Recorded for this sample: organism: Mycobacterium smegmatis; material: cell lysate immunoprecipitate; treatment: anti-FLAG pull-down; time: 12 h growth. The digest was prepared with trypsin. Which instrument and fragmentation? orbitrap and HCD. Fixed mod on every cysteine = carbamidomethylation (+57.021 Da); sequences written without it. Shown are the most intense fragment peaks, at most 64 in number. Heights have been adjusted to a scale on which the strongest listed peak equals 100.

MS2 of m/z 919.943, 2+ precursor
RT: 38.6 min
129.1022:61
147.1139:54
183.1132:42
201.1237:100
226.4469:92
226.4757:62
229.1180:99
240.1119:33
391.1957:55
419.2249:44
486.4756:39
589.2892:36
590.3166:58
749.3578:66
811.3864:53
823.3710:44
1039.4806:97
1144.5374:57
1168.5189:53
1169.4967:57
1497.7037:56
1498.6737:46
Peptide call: EVITDLENNYSGISER (0.90)
Elemental formula: C77H123N21O31; Explained intensity: 44%; Bond coverage: 6 of 15; Observed mass: 1837.871 Da
Annotated peaks: 391.20 y3, 811.39 y7, 1039.48 y9, 1168.52 y10, 1497.70 y13, 749.36 y13++, 229.12 b2, 201.12 a2